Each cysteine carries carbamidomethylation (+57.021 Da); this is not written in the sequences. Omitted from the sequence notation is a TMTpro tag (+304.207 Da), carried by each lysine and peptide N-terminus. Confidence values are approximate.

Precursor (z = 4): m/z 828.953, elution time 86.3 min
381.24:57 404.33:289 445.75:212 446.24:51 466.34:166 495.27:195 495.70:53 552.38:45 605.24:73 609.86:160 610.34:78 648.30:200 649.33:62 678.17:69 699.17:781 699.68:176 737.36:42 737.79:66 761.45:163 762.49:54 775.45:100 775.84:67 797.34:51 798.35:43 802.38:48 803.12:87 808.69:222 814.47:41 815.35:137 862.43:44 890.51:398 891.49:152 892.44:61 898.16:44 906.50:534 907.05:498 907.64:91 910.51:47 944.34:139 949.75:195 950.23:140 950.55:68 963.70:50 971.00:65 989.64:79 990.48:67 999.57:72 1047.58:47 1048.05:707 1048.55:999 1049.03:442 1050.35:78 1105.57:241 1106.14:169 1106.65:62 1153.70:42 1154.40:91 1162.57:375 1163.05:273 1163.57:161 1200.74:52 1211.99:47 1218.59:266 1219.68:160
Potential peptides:
1. VPFLEVNDPGEPSGLETLKDTPPPR: 0.99
Modifications: only the fixed ones
Theoretical neutral mass: 3311.7899 Da
Protein match: Sulfotransferase 1A3 (SULT1A3, P0DMM9)
Protein positions: 79-103
Species: Homo sapiens
Residues whose order the peaks leave open: P2-F3, P12-S13, G14-T21, P22-R25
Fragment assignments: b1 (404.33) | b5++ (445.75) | y4 (466.34) | b8++ (609.86) | b3 (648.30) | b3 isotope (649.33) | y17+++ (699.17) | b4 (761.45) | b4 isotope (762.49) | y19+++ (775.45) | y20+++ (808.69) | y12++ (814.47) | b5 (890.51) | b5 isotope (891.49) | y14++ (906.50) | y15++ (971.00) | b6 (989.64) | y16++ (999.57) | y17++ (1048.55) | y18++ (1105.57) | y19++ (1162.57) | b8 (1218.59) | b8 isotope (1219.68)

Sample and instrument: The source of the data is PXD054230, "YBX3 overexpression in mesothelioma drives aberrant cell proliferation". Taxon: Homo sapiens. Experimental condition: material: cultured cells; mixed conditions: mesothelioma patient-derived cell lines 7T, 8T, 13T and healthy primary control cells. Proteins were subjected to digestion with trypsin. The mass spectrometer used was Orbitrap Fusion Lumos, with CID as the fragmentation method. Fragments were measured at unit resolution, so match them within 0.5 m/z.